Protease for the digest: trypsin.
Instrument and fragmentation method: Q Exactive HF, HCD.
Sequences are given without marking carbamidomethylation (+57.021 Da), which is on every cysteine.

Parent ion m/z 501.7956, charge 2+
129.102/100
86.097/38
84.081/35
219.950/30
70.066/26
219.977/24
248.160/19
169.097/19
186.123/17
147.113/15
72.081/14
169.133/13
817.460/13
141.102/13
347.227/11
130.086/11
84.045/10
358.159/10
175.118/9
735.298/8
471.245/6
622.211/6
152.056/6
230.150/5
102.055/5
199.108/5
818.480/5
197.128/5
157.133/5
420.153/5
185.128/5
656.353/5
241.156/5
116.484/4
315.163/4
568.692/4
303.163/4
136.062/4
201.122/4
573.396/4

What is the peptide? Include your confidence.
GKEDLLVTK
Confidence in the match: 99%

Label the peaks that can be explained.
V immonium: 72.081
E-H2O immonium: 84.045
K-NH3 immonium: 84.081
L/I immonium: 86.097
E immonium: 102.055
y1-H2O: 129.102
y1-NH3: 130.086
y1: 147.113
b2-NH3: 169.097
b2: 186.123
y2-H2O: 230.150
y2: 248.160
b3: 315.163
y3: 347.227
int EDL: 358.159
int EDLL: 471.245
y5: 573.396
b6: 656.353
y7: 817.460

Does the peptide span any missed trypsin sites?
1, on the C-terminal side of K2.

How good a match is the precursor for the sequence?
From the calculated m/z, 501.7951, an error of +0.9 ppm follows.